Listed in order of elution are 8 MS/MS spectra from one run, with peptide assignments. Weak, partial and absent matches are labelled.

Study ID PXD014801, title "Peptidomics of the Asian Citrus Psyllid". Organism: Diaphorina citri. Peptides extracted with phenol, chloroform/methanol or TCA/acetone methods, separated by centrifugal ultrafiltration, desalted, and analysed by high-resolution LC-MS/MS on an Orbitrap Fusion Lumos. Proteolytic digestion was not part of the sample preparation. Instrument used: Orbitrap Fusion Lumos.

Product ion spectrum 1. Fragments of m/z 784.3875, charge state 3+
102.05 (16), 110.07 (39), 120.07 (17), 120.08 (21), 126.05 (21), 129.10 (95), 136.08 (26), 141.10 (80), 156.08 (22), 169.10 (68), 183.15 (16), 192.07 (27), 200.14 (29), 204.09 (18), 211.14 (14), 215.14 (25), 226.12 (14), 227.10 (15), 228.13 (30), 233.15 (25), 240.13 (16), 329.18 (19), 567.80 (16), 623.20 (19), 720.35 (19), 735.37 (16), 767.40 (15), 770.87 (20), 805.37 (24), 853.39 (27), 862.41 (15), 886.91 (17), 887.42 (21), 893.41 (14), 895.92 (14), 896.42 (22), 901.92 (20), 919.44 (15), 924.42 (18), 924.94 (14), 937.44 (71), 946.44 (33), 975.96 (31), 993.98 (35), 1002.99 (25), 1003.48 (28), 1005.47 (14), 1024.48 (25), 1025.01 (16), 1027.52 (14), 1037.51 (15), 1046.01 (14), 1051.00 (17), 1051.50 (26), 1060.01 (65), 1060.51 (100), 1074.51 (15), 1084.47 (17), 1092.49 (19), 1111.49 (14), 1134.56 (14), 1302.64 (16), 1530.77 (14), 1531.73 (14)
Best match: APPTADHDSISPLHTSYTLNLT (prob. 0.99)
Modifications: none; Calculated mass: 2350.1441 Da; Protein match: Ankyrin-3-like (LOC103505993, A0A3Q0IL42); Taxon: Diaphorina citri
Peak labels:
102.05 16 y(1)-H2O
110.07 39 imm. H
120.07 17 y(1)
120.08 21 unassigned
126.05 21 unassigned
129.10 95 unassigned
136.08 26 imm. Y
141.10 80 a(2)
156.08 22 unassigned
169.10 68 b(2)
183.15 16 internal PL-CO
192.07 27 unassigned
200.14 29 internal LN-CO
204.09 18 unassigned
211.14 14 internal PL
215.14 25 y(2)-H2O
226.12 14 unassigned
227.10 15 unassigned
228.13 30 internal LN
233.15 25 y(2)
240.13 16 unassigned
329.18 19 y(3)-H2O
567.80 16 unassigned
623.20 19 unassigned
720.35 19 b(14)^2+
735.37 16 unassigned
767.40 15 unassigned
770.87 20 b(15)^2+
805.37 24 b(16)-H2O^2+
853.39 27 unassigned
862.41 15 unassigned
886.91 17 b(17)-H2O^2+
887.42 21 b(17)-H2O^2+ isotope
893.41 14 unassigned
895.92 14 b(17)^2+
896.42 22 b(17)^2+ isotope
901.92 20 unassigned
919.44 15 unassigned
924.42 18 unassigned
924.94 14 unassigned
937.44 71 b(18)-H2O^2+
946.44 33 b(18)^2+
975.96 31 unassigned
993.98 35 b(19)-H2O^2+
1002.99 25 b(19)^2+
1003.48 28 unassigned
1005.47 14 b(10)
1024.48 25 unassigned
1025.01 16 unassigned
1027.52 14 unassigned
1037.51 15 unassigned
1046.01 14 unassigned
1051.00 17 b(20)-H2O^2+
1051.50 26 b(20)-NH3^2+
1060.01 65 b(20)^2+
1060.51 100 b(20)^2+ isotope
1074.51 15 unassigned
1084.47 17 unassigned
1092.49 19 b(11)
1111.49 14 unassigned
1134.56 14 unassigned
1302.64 16 b(13)
1530.77 14 unassigned
1531.73 14 unassigned

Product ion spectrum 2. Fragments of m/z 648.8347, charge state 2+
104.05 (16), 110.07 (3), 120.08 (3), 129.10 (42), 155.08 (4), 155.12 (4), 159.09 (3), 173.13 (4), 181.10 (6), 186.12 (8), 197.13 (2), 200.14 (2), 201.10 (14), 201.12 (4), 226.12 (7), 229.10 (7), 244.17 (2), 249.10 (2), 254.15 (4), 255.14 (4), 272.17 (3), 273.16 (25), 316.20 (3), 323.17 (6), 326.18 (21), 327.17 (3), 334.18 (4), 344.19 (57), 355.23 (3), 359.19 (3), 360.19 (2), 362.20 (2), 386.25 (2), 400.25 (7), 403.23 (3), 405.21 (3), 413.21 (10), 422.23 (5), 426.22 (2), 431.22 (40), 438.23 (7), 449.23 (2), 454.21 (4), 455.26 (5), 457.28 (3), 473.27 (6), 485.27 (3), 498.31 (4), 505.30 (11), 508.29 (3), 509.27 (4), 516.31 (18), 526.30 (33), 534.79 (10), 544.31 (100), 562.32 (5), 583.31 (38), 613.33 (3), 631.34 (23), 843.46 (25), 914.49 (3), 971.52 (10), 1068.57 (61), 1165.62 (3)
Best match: MPPGAPVMMLPR (prob. 0.99)
Modifications: none; Calculated mass: 1295.6552 Da; Protein match: Toll-interacting protein B (LOC103516940, A0A1S3DEQ6); Taxon: Diaphorina citri
Peak labels:
104.05 16 imm. M
110.07 3 unassigned
120.08 3 unassigned
129.10 42 unassigned
155.08 4 unassigned
155.12 4 unassigned
159.09 3 unassigned
173.13 4 unassigned
181.10 6 unassigned
186.12 8 unassigned
197.13 2 unassigned
200.14 2 unassigned
201.10 14 a(2)
201.12 4 unassigned
226.12 7 internal PGA
229.10 7 b(2)
244.17 2 unassigned
249.10 2 unassigned
254.15 4 unassigned
255.14 4 y(2)-NH3
272.17 3 y(2)
273.16 25 unassigned
316.20 3 unassigned
323.17 6 internal PPGA
326.18 21 unassigned
327.17 3 unassigned
334.18 4 unassigned
344.19 57 unassigned
355.23 3 unassigned
359.19 3 unassigned
360.19 2 unassigned
362.20 2 unassigned
386.25 2 unassigned
400.25 7 unassigned
403.23 3 unassigned
405.21 3 unassigned
413.21 10 unassigned
422.23 5 y(7)^2+
426.22 2 a(5)
431.22 40 unassigned
438.23 7 unassigned
449.23 2 y(8)-NH3^2+
454.21 4 b(5)
455.26 5 unassigned
457.28 3 unassigned
473.27 6 unassigned
485.27 3 unassigned
498.31 4 unassigned
505.30 11 unassigned
508.29 3 unassigned
509.27 4 unassigned
516.31 18 unassigned
526.30 33 unassigned
534.79 10 y(10)^2+
544.31 100 unassigned
562.32 5 unassigned
583.31 38 y(11)^2+
613.33 3 unassigned
631.34 23 unassigned
843.46 25 y(7)
914.49 3 y(8)
971.52 10 y(9)
1068.57 61 y(10)
1165.62 3 y(11)

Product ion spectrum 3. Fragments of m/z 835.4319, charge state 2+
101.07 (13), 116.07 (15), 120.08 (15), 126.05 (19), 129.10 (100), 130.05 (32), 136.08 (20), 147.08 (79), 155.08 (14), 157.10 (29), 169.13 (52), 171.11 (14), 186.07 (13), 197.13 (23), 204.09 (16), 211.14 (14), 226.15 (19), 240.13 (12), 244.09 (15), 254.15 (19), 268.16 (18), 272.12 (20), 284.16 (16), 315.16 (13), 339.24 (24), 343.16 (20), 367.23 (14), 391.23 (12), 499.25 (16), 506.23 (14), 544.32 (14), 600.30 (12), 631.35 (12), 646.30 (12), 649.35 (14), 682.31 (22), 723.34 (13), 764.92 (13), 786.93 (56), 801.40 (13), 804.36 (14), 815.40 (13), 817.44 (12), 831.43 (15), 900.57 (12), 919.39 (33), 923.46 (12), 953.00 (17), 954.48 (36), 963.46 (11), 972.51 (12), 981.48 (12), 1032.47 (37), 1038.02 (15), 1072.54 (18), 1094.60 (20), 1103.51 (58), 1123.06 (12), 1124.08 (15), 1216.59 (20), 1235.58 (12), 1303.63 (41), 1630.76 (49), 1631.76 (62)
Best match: IGPVSIAIDASHQSFQ (prob. 0.99)
Modifications: none; Calculated mass: 1668.8471 Da
Peak labels:
101.07 13 imm. Q
116.07 15 unassigned
120.08 15 imm. F
126.05 19 unassigned
129.10 100 unassigned
130.05 32 y(1)-NH3
136.08 20 unassigned
147.08 79 y(1)
155.08 14 unassigned
157.10 29 unassigned
169.13 52 unassigned
171.11 14 b(2)
186.07 13 unassigned
197.13 23 unassigned
204.09 16 unassigned
211.14 14 unassigned
226.15 19 unassigned
240.13 12 unassigned
244.09 15 unassigned
254.15 19 internal GPV
268.16 18 b(3)
272.12 20 unassigned
284.16 16 internal PVS
315.16 13 unassigned
339.24 24 a(4)
343.16 20 unassigned
367.23 14 b(4)
391.23 12 unassigned
499.25 16 unassigned
506.23 14 unassigned
544.32 14 unassigned
600.30 12 unassigned
631.35 12 unassigned
646.30 12 y(5)
649.35 14 unassigned
682.31 22 unassigned
723.34 13 unassigned
764.92 13 unassigned
786.93 56 unassigned
801.40 13 unassigned
804.36 14 y(7)
815.40 13 unassigned
817.44 12 unassigned
831.43 15 unassigned
900.57 12 unassigned
919.39 33 y(8)
923.46 12 unassigned
953.00 17 unassigned
954.48 36 unassigned
963.46 11 unassigned
972.51 12 unassigned
981.48 12 unassigned
1032.47 37 y(9)
1038.02 15 unassigned
1072.54 18 unassigned
1094.60 20 unassigned
1103.51 58 y(10)
1123.06 12 unassigned
1124.08 15 unassigned
1216.59 20 y(11)
1235.58 12 unassigned
1303.63 41 y(12)
1630.76 49 unassigned
1631.76 62 unassigned

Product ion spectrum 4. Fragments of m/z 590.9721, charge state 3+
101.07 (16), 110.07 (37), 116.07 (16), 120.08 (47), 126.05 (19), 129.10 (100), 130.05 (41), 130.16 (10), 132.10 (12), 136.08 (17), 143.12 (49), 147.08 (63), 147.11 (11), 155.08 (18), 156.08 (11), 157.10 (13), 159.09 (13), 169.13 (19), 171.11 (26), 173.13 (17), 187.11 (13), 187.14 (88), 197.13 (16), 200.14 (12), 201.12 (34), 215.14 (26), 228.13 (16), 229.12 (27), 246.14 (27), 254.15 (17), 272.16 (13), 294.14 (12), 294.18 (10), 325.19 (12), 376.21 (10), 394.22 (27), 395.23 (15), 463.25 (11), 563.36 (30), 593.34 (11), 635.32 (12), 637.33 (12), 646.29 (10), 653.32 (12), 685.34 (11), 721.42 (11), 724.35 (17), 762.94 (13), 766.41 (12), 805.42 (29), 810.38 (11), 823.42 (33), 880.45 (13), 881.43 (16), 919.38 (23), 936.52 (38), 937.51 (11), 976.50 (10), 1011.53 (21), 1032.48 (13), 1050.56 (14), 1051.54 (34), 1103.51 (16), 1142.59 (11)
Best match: TIGPVSIAIDASHQSFQ (prob. 0.99)
Modifications: none; Calculated mass: 1769.8948 Da
Peak labels:
101.07 16 imm. Q
110.07 37 imm. H
116.07 16 unassigned
120.08 47 imm. F
126.05 19 unassigned
129.10 100 unassigned
130.05 41 y(1)-NH3
130.16 10 unassigned
132.10 12 unassigned
136.08 17 unassigned
143.12 49 unassigned
147.08 63 y(1)
147.11 11 unassigned
155.08 18 unassigned
156.08 11 unassigned
157.10 13 unassigned
159.09 13 unassigned
169.13 19 unassigned
171.11 26 unassigned
173.13 17 unassigned
187.11 13 unassigned
187.14 88 a(2)
197.13 16 b(2)-H2O
200.14 12 unassigned
201.12 34 unassigned
215.14 26 b(2)
228.13 16 unassigned
229.12 27 unassigned
246.14 27 unassigned
254.15 17 b(3)-H2O
272.16 13 b(3)
294.14 12 y(2)
294.18 10 unassigned
325.19 12 unassigned
376.21 10 unassigned
394.22 27 unassigned
395.23 15 unassigned
463.25 11 unassigned
563.36 30 unassigned
593.34 11 unassigned
635.32 12 unassigned
637.33 12 unassigned
646.29 10 y(5)
653.32 12 unassigned
685.34 11 unassigned
721.42 11 b(8)-H2O
724.35 17 unassigned
762.94 13 unassigned
766.41 12 unassigned
805.42 29 unassigned
810.38 11 unassigned
823.42 33 unassigned
880.45 13 unassigned
881.43 16 unassigned
919.38 23 y(8)
936.52 38 unassigned
937.51 11 unassigned
976.50 10 unassigned
1011.53 21 unassigned
1032.48 13 y(9)
1050.56 14 unassigned
1051.54 34 unassigned
1103.51 16 y(10)
1142.59 11 unassigned

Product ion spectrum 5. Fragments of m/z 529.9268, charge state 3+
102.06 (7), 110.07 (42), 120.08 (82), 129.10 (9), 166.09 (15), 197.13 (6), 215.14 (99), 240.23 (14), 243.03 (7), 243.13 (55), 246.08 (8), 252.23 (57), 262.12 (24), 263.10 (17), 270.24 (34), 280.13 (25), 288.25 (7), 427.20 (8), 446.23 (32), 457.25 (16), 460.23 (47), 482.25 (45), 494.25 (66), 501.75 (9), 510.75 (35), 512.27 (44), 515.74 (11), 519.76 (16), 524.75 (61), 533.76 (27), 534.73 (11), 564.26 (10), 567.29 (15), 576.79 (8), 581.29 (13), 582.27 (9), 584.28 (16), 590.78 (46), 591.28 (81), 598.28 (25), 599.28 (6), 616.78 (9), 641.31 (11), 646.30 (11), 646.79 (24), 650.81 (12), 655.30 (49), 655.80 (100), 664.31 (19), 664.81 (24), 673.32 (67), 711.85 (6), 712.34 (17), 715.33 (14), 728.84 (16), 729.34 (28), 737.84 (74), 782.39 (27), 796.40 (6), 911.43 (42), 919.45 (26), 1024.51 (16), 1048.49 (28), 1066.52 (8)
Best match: IELSRFYDHFNF (prob. 0.99)
Modifications: none; Calculated mass: 1586.7518 Da; Protein match: IDLSRF-like peptide isoform X1 (LOC103505449, A0A3Q0IK32); Taxon: Diaphorina citri
Peak labels:
102.06 7 imm. E
110.07 42 imm. H
120.08 82 imm. F
129.10 9 unassigned
166.09 15 y(1)
197.13 6 unassigned
215.14 99 a(2)
240.23 14 unassigned
243.03 7 unassigned
243.13 55 b(2)
246.08 8 unassigned
252.23 57 unassigned
262.12 24 y(2)-H2O
263.10 17 y(2)-NH3
270.24 34 unassigned
280.13 25 y(2)
288.25 7 unassigned
427.20 8 y(3)
446.23 32 unassigned
457.25 16 unassigned
460.23 47 unassigned
482.25 45 unassigned
494.25 66 unassigned
501.75 9 unassigned
510.75 35 unassigned
512.27 44 unassigned
515.74 11 unassigned
519.76 16 unassigned
524.75 61 unassigned
533.76 27 unassigned
534.73 11 unassigned
564.26 10 y(4)
567.29 15 unassigned
576.79 8 unassigned
581.29 13 b(9)^2+
582.27 9 unassigned
584.28 16 unassigned
590.78 46 unassigned
591.28 81 unassigned
598.28 25 unassigned
599.28 6 unassigned
616.78 9 y(9)^2+
641.31 11 unassigned
646.30 11 unassigned
646.79 24 unassigned
650.81 12 unassigned
655.30 49 unassigned
655.80 100 unassigned
664.31 19 y(10)-H2O^2+
664.81 24 y(10)-NH3^2+
673.32 67 y(10)^2+
711.85 6 b(11)^2+
712.34 17 unassigned
715.33 14 unassigned
728.84 16 y(11)-H2O^2+
729.34 28 y(11)-NH3^2+
737.84 74 y(11)^2+
782.39 27 unassigned
796.40 6 unassigned
911.43 42 unassigned
919.45 26 unassigned
1024.51 16 b(8)
1048.49 28 unassigned
1066.52 8 unassigned

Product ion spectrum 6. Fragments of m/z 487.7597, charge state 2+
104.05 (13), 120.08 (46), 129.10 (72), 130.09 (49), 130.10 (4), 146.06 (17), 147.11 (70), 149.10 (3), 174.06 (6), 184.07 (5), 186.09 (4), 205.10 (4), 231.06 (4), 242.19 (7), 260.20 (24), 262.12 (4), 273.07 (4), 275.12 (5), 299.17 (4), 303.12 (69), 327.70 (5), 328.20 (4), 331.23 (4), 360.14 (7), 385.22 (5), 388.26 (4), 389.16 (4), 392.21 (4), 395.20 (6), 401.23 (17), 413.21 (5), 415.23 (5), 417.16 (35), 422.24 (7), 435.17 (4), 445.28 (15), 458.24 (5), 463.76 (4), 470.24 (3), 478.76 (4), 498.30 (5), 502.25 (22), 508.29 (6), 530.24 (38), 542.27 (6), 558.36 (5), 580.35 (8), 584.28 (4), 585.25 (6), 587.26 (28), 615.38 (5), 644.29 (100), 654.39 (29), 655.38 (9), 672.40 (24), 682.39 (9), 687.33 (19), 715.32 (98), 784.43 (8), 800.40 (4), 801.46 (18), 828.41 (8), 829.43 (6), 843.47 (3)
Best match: GGMGGLGGLSGL-(amid) (prob. 0.30); or GGMGGGLGLSGL-(amid) (prob. 0.10)
Peak labels, taking the likeliest candidate:
104.05 13 imm. M
120.08 46 unassigned
129.10 72 unassigned
130.09 49 unassigned
130.10 4 unassigned
146.06 17 unassigned
147.11 70 unassigned
149.10 3 unassigned
174.06 6 unassigned
184.07 5 unassigned
186.09 4 unassigned
205.10 4 unassigned
231.06 4 unassigned
242.19 7 unassigned
260.20 24 unassigned
262.12 4 unassigned
273.07 4 unassigned
275.12 5 a(4)
299.17 4 unassigned
303.12 69 b(4)
327.70 5 unassigned
328.20 4 unassigned
331.23 4 unassigned
360.14 7 b(5)
385.22 5 unassigned
388.26 4 y(4)
389.16 4 unassigned
392.21 4 unassigned
395.20 6 unassigned
401.23 17 unassigned
413.21 5 unassigned
415.23 5 unassigned
417.16 35 unassigned
422.24 7 unassigned
435.17 4 unassigned
445.28 15 y(5)
458.24 5 unassigned
463.76 4 unassigned
470.24 3 unassigned
478.76 4 prec-H2O^2+
498.30 5 unassigned
502.25 22 a(7)
508.29 6 unassigned
530.24 38 b(7)
542.27 6 unassigned
558.36 5 unassigned
580.35 8 unassigned
584.28 4 unassigned
585.25 6 unassigned
587.26 28 b(8)
615.38 5 y(7)
644.29 100 unassigned
654.39 29 y(8)-H2O
655.38 9 unassigned
672.40 24 y(8)
682.39 9 unassigned
687.33 19 unassigned
715.32 98 unassigned
784.43 8 unassigned
800.40 4 unassigned
801.46 18 unassigned
828.41 8 unassigned
829.43 6 unassigned
843.47 3 unassigned

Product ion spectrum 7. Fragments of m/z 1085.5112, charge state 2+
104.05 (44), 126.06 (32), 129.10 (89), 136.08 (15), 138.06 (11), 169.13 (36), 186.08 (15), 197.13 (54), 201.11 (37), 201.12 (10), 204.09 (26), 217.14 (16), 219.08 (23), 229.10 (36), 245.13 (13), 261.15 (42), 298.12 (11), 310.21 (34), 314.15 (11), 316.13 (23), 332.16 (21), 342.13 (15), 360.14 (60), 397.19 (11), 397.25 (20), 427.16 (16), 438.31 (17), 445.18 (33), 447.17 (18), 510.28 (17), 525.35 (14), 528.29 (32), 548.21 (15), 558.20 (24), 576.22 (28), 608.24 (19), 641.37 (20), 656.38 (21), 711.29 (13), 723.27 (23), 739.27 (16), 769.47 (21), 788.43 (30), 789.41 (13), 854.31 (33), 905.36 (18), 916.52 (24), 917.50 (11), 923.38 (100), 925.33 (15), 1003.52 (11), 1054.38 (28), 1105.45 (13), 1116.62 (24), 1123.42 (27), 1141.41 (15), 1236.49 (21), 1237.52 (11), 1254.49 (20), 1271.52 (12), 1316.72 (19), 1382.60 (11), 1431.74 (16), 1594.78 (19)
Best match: MPMSEYDAESLKPVISMIE (prob. 0.98)
Modifications: none; Calculated mass: 2169.0044 Da; Protein match: Uncharacterized protein LOC108253671 (LOC108253671, A0A1S4EN01); Taxon: Diaphorina citri
Peak labels:
104.05 44 imm. M
126.06 32 unassigned
129.10 89 unassigned
136.08 15 imm. Y
138.06 11 unassigned
169.13 36 internal PV-CO
186.08 15 unassigned
197.13 54 internal PV
201.11 37 a(2)
201.12 10 internal SL
204.09 26 unassigned
217.14 16 internal MI-CO
219.08 23 internal MS
229.10 36 b(2)
245.13 13 internal MI
261.15 42 y(2)
298.12 11 internal PMS-H2O
310.21 34 internal PVI
314.15 11 internal ISM-H2O
316.13 23 internal PMS
332.16 21 internal ISM
342.13 15 b(3)-H2O
360.14 60 b(3)
397.19 11 unassigned
397.25 20 internal PVIS
427.16 16 unassigned
438.31 17 internal LKPV
445.18 33 internal PMSE
447.17 18 b(4)
510.28 17 unassigned
525.35 14 unassigned
528.29 32 internal PVISM
548.21 15 unassigned
558.20 24 b(5)-H2O
576.22 28 b(5)
608.24 19 internal PMSEY
641.37 20 unassigned
656.38 21 unassigned
711.29 13 a(6)
723.27 23 internal PMSEYD
739.27 16 b(6)
769.47 21 unassigned
788.43 30 y(7)
789.41 13 unassigned
854.31 33 b(7)
905.36 18 unassigned
916.52 24 y(8)
917.50 11 unassigned
923.38 100 unassigned
925.33 15 b(8)
1003.52 11 unassigned
1054.38 28 b(9)
1105.45 13 unassigned
1116.62 24 y(10)
1123.42 27 b(10)-H2O
1141.41 15 b(10)
1236.49 21 b(11)-H2O
1237.52 11 unassigned
1254.49 20 b(11)
1271.52 12 unassigned
1316.72 19 y(12)
1382.60 11 b(12)
1431.74 16 y(13)
1594.78 19 y(14)

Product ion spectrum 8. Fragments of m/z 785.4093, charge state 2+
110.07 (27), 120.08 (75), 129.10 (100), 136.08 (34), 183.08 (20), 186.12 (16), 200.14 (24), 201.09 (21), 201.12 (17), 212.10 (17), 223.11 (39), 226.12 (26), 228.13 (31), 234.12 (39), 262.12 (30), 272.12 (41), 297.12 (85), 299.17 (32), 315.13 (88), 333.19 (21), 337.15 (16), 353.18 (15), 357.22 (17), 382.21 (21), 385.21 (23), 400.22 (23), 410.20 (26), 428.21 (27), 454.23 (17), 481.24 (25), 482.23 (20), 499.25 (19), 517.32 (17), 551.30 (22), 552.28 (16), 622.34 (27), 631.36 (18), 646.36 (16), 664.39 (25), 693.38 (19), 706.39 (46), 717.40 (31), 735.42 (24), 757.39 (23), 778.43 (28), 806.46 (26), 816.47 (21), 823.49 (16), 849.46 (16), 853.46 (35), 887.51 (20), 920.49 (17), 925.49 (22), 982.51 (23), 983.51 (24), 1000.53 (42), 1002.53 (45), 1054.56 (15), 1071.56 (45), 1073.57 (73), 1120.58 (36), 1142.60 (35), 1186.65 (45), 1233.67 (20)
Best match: EANLAAFFGKAINFG (prob. 0.99)
Modifications: none; Calculated mass: 1568.7987 Da; Protein match: dihydrolipoyl dehydrogenase (LOC103525038, A0A3Q0IP13); Taxon: Diaphorina citri
Peak labels:
110.07 27 unassigned
120.08 75 imm. F
129.10 100 unassigned
136.08 34 unassigned
183.08 20 b(2)-H2O
186.12 16 internal GK
200.14 24 internal KA
201.09 21 b(2)
201.12 17 unassigned
212.10 17 unassigned
223.11 39 y(2)
226.12 26 unassigned
228.13 31 internal NL
234.12 39 internal NF-CO
262.12 30 internal NF
272.12 41 unassigned
297.12 85 b(3)-H2O
299.17 32 internal ANL
315.13 88 b(3)
333.19 21 internal FGK
337.15 16 y(3)
353.18 15 unassigned
357.22 17 unassigned
382.21 21 unassigned
385.21 23 unassigned
400.22 23 a(4)
410.20 26 b(4)-H2O
428.21 27 b(4)
454.23 17 unassigned
481.24 25 b(5)-H2O
482.23 20 b(5)-NH3
499.25 19 b(5)
517.32 17 unassigned
551.30 22 unassigned
552.28 16 b(6)-H2O
622.34 27 unassigned
631.36 18 unassigned
646.36 16 unassigned
664.39 25 unassigned
693.38 19 unassigned
706.39 46 y(7)
717.40 31 unassigned
735.42 24 unassigned
757.39 23 unassigned
778.43 28 unassigned
806.46 26 unassigned
816.47 21 unassigned
823.49 16 unassigned
849.46 16 unassigned
853.46 35 y(8)
887.51 20 unassigned
920.49 17 unassigned
925.49 22 unassigned
982.51 23 unassigned
983.51 24 y(9)-NH3
1000.53 42 y(9)
1002.53 45 unassigned
1054.56 15 unassigned
1071.56 45 y(10)
1073.57 73 unassigned
1120.58 36 b(11)
1142.60 35 y(11)
1186.65 45 unassigned
1233.67 20 b(12)